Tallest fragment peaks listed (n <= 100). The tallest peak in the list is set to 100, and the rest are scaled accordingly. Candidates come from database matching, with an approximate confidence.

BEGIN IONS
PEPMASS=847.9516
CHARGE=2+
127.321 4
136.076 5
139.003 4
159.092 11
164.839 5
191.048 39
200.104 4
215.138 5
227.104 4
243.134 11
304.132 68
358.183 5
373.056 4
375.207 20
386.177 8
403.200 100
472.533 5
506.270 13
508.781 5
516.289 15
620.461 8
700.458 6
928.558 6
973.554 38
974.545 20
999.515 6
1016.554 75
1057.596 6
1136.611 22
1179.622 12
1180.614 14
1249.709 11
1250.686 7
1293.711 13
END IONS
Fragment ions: 136.076 immonium Y, 304.132 b3, 375.207 a4, 403.200 b4, 508.781 y8²⁺, 516.289 b5, 999.515 y8-NH3, 1016.554 y8, 1179.622 y9
Peptide candidates:
* GM(+15.99)VVIYPRYQPDLK, probability 90%
Chemical formula: C78H123N19O21S
Precursor mass error: +1.5 ppm
Matched intensity: 53%
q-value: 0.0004
From protein: Alpha/beta hydrolase fold domain-containing protein (GNQ20_04395, A0A6A9JZ31)
Residues: 104-117
Protein's organism: Pseudomonas aeruginosa

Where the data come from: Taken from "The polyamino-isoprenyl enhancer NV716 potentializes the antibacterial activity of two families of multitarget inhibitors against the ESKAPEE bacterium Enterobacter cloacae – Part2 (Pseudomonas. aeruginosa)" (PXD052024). The specimen is from Pseudomonas aeruginosa BWHPSA046. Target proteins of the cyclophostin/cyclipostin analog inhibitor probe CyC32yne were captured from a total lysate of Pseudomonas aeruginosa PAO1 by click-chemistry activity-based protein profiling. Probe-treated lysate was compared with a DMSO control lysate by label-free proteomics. Experimental condition: strain: PAO1; material: total cell lysate; extract: streptavidin enrichment of desthiobiotin-clicked proteins. The digestion used trypsin. The instrument was Q Exactive Plus. Multiply charged fragments may be listed at their singly charged m/z, since the data were charge-deconvoluted.